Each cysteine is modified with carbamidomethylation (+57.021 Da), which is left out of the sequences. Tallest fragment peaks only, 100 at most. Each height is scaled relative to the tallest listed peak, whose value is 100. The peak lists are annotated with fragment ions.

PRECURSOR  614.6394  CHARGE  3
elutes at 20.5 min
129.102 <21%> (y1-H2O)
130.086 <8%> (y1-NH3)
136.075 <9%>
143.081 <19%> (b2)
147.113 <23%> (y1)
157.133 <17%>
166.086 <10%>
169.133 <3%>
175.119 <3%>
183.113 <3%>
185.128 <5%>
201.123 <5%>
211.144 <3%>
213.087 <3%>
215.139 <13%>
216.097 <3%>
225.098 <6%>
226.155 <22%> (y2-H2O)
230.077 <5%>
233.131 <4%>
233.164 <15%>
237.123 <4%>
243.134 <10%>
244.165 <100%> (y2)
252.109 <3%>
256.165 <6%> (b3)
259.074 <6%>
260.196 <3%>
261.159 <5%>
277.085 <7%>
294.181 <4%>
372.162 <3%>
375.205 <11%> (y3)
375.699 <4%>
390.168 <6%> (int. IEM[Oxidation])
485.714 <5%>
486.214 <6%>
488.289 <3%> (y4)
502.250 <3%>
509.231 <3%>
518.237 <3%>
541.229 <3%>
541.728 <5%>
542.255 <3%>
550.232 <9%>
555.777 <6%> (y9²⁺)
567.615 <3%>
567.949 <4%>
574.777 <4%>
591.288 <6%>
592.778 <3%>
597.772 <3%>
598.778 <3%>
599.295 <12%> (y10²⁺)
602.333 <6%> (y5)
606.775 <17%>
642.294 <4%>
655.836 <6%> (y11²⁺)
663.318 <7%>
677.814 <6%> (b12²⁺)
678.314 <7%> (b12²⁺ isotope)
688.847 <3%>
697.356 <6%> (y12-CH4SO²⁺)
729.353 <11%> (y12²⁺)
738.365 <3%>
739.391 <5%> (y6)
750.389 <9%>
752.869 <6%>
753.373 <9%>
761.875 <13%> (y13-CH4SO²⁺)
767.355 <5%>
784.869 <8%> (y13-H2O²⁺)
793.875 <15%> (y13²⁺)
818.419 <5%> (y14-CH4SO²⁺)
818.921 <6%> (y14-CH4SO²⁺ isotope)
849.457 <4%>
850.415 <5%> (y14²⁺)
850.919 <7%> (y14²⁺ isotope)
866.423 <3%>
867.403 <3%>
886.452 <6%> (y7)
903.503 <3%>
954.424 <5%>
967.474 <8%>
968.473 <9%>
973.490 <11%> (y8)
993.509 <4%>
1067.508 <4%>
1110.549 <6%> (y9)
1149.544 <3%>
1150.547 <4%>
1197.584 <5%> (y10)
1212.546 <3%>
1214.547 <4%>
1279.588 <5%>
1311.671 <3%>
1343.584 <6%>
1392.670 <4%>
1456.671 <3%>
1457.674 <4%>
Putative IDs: {"AAIEM[Oxidation]LSHSFHNLMPK": "firm"}
Modifications: oxidation on M5
Theoretical neutral mass: 1840.8964 Da
Cleavages seen: 14 of 15
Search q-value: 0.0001
Source protein: Glucose-6-phosphate isomerase (pgi, A3DBX9)
Order not shown by the fragments: none

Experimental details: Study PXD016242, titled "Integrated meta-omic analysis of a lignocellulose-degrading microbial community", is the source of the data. Conditions of this sample: organism: SEM1b microbial consortium (Ruminiclostridium thermocellum, Coprothermobacter proteolyticus, Methanothermobacter thermautotrophicus and others); material: cells from culture; medium: spruce cellulose medium; time: 18 h. The proteins had been digested by trypsin. Run on Q Exactive, fragmented with HCD.